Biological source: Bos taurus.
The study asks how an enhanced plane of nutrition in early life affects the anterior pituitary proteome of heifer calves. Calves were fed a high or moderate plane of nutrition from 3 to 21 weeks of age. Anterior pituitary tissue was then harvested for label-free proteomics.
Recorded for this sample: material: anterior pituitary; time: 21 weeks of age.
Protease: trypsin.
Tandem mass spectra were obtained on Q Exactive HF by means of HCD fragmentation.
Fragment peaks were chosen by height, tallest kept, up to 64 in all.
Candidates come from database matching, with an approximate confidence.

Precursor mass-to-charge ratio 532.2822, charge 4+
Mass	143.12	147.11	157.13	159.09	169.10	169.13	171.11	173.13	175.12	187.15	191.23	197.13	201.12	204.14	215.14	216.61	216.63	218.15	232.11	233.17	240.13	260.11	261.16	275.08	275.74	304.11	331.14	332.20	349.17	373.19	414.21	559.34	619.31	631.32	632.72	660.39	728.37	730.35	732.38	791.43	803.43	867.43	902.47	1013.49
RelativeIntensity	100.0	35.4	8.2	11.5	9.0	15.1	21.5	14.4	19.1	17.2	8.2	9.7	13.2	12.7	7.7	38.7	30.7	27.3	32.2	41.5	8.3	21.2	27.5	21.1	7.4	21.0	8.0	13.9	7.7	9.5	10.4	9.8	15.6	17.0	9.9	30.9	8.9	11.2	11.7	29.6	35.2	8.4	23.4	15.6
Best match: AVC(+57.02)VLKGDGPVQGTIHFEAK 90%
Modified residues: carbamidomethylation on C3; Chemical formula: C94H152N26O28S; Calculated mass: 2125.0990 Da; Mass error: +0.3 ppm; Cleavages seen: 7 of 19; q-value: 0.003; Order taken from the database: A1-V2, V4-K6, G7-Q12, G13-I15, H16-E18
Matched peaks: 143.12 a2, 147.11 y1, 171.11 b2, 201.12 y2-NH3, 218.15 y2, 331.14 b3, 373.19 internal C(+57.02)VL, 631.32 y5, 728.37 y14^2, 902.47 y8